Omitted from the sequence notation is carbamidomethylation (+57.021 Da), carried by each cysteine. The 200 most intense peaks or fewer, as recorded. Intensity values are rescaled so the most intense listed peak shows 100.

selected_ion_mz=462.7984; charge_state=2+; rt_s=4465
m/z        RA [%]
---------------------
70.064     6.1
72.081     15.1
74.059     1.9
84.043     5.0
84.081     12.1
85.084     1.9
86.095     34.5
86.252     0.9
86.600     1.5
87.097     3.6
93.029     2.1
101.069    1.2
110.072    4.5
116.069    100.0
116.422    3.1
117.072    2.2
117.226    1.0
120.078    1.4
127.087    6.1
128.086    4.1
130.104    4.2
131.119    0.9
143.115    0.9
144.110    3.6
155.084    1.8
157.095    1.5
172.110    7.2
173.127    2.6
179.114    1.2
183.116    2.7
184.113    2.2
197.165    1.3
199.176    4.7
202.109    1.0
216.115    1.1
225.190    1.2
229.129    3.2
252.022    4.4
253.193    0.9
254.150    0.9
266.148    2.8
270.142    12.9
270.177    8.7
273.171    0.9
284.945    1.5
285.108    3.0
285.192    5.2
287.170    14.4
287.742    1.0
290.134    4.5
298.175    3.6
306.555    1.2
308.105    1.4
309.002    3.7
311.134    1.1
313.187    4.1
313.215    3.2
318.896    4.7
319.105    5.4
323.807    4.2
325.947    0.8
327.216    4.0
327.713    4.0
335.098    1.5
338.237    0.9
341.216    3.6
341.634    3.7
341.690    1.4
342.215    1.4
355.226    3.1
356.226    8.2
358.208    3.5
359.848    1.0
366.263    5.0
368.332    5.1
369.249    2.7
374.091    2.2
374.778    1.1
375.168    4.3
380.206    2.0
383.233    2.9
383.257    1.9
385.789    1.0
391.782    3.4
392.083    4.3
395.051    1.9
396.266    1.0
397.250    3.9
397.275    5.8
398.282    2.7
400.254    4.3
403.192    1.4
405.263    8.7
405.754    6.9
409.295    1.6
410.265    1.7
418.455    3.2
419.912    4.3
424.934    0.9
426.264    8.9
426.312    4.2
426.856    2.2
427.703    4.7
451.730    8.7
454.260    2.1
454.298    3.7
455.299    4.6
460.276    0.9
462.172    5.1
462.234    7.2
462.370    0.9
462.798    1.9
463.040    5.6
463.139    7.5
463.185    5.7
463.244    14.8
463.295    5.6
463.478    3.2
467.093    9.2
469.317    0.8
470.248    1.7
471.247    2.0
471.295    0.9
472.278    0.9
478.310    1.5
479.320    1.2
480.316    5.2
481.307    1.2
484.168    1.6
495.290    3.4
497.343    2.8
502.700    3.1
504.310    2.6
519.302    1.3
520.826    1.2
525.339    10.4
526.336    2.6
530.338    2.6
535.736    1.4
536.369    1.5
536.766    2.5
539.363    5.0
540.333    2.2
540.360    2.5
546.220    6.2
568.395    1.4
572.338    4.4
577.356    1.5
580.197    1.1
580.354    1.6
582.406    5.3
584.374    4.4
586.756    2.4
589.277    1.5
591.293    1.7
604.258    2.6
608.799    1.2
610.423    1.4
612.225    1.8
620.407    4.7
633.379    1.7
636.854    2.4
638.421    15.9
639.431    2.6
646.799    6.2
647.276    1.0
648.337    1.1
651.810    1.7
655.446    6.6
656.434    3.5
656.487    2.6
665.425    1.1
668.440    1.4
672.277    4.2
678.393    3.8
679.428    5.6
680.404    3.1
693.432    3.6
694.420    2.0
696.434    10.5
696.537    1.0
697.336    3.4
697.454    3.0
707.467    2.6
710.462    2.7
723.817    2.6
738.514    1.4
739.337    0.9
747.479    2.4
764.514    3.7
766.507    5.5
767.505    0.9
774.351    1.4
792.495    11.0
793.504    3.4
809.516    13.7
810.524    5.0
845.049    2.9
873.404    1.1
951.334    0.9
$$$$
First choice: VGLALALK(carb)P
How sure: 90%
Runners-up: nothing close
Modifications: carbamylation on K8
Formula: C43H77N11O11
Precursor mass error: +2.0 ppm
Share of listed intensity explained: 38%
Cleavages seen: 7 of 8
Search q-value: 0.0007
Neutral mass: 923.582 Da
Annotated peaks:
m/z 70.064: Imm-P
m/z 72.081: Imm-V
m/z 86.095: Imm-L/I
m/z 87.097: Imm-L/I isotope
m/z 116.069: y1+
m/z 117.072: y1+ isotope
m/z 157.095: b2+
m/z 270.142: y2-NH3+
m/z 270.177: b3+
m/z 285.192: LK(carb) internal
m/z 287.170: y2+
m/z 341.216: b4+
m/z 356.226: ALK(carb) internal
m/z 369.249: LALA internal
m/z 383.233: y3-NH3+
m/z 400.254: y3+
m/z 405.263: b8++
m/z 454.260: y4-NH3+
m/z 454.298: b5+
m/z 462.798: precursor++
m/z 471.295: y4+
m/z 497.343: a6+
m/z 525.339: b6+
m/z 584.374: y5+
m/z 610.423: a7+
m/z 620.407: b7-H2O+
m/z 638.421: b7+
m/z 792.495: b8-NH3+
m/z 793.504: b8-NH3+ isotope
m/z 809.516: b8+
m/z 810.524: b8+ isotope

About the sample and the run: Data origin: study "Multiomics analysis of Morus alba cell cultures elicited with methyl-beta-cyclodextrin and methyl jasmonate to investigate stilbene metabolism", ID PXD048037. The sample was obtained from Morus alba. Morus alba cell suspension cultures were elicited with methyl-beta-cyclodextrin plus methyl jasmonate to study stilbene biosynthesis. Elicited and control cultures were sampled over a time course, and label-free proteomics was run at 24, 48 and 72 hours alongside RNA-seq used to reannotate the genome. Sample details: material: suspension culture cells; extract: total protein, phenol extraction, tryptic digest. Enzymatic digestion was performed using trypsin. Fragmentation by CID; spectra measured on 6550 iFunnel Q-TOF LC/MS.